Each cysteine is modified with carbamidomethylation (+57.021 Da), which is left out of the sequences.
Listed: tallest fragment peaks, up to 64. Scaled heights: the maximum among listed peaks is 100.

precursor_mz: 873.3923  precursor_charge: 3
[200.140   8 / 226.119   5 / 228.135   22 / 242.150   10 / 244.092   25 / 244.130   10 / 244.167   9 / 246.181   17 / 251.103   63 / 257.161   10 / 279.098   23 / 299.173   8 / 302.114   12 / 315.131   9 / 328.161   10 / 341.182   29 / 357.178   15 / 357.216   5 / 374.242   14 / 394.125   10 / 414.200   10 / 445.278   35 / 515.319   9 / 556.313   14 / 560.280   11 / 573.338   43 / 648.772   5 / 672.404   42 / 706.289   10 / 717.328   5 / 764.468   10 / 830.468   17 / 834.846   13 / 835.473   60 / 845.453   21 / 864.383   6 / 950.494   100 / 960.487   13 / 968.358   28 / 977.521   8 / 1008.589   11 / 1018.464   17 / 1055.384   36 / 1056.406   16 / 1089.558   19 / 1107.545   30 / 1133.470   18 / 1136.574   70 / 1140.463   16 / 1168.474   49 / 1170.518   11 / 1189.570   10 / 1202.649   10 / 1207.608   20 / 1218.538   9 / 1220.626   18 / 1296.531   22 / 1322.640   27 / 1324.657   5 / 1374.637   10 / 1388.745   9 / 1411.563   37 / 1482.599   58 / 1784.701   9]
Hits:
1. DYN[Deamidated]SSREDSLQDAWDYVQAQVK, almost certain
Mass error: -0.7 ppm | Explained intensity: 71% | Bonds covered: 15 of 21 | Protein: CD82 antigen (CD82, P27701) | Location: 127-148 | Protein's organism: Homo sapiens | Measured neutral mass: 2617.155 Da
Fragment annotation: 246.181 [y2], 374.242 [y3], 445.278 [y4], 573.338 [y5], 672.404 [y6], 835.473 [y7], 950.494 [y8], 1136.574 [y9], 1207.608 [y10], 1322.640 [y11], 279.098 [b2], 394.125 [b3], 968.358 [b8], 1055.384 [b9], 1168.474 [b10], 1296.531 [b11], 648.772 [b11 2+], 1411.563 [b12], 706.289 [b12 2+], 1482.599 [b13], 834.846 [b14 2+], 357.216 [y3-NH3], 556.313 [y5-NH3], 560.280 [y9-NH3 2+], 251.103 [a2], 200.140 [int(VQ-CO)], 228.135 [int(VQ)], 242.150 [int(LQ)], 244.092 [int(QD)], 299.173 [int(VQA)], 302.114 [int(WD)], 315.131 [int(QDA)], 328.161 [int(QAQ)], 357.178 [int(LQD)]

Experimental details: Species: Homo sapiens. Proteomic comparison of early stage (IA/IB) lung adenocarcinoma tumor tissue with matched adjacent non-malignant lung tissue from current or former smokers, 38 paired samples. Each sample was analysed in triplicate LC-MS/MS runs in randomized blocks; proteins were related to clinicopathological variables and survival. Sample conditions: material: lung tissue; clinical group: adjacent non-malignant lung tissue; method: nanoLC-MS/MS, Q Exactive Plus, data-dependent, label-free. Proteins were cut into peptides with trypsin. Fragmentation = HCD.